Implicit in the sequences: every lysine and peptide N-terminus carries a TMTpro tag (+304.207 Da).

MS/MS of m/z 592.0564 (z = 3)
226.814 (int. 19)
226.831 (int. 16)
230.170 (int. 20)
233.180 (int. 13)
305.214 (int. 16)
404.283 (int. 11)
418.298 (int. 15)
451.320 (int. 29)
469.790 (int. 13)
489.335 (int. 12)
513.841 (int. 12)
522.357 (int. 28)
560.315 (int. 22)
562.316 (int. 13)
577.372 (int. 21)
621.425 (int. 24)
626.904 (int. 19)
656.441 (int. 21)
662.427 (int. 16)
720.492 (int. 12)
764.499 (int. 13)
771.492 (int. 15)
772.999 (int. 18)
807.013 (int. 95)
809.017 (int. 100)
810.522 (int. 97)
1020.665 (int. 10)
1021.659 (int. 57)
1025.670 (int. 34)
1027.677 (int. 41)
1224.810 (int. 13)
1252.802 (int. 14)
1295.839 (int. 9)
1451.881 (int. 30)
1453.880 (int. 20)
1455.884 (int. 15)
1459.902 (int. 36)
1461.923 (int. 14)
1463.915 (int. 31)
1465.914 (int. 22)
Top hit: VIRPGQVVVAK
ID confidence: 99%
Mods: only the fixed ones | Elemental formula: C69[13C]14H146N18[15N]4O19 | Calculated monoisotopic mass: 1773.1486 Da | Precursor mass error: -0.7 ppm | Bonds covered: 5 of 10 | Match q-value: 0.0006 | Precursor neutral mass: 1773.147 Da | Stretches of unproven order: I2-V7
Ions assigned: 451.320 is y1 | 522.357 is y2 | 621.425 is y3 | 720.492 is y4 | 404.283 is b1 | 577.372 is b8^2 | 1252.802 is b9 | 626.904 is b9^2 | 662.427 is b10^2 | 656.441 is b3-NH3 | 810.522 is b5-NH3 | 469.790 is b6-NH3^2 | 1224.810 is a9 | 305.214 is tag ion

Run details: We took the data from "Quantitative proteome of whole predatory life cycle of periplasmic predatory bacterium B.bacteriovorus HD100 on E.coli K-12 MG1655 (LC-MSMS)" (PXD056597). The material is from Bdellovibrio bacteriovorus HD100. Peptides were produced with trypsin as the protease. The mass spectrometer used for acquisition was Orbitrap Fusion Lumos.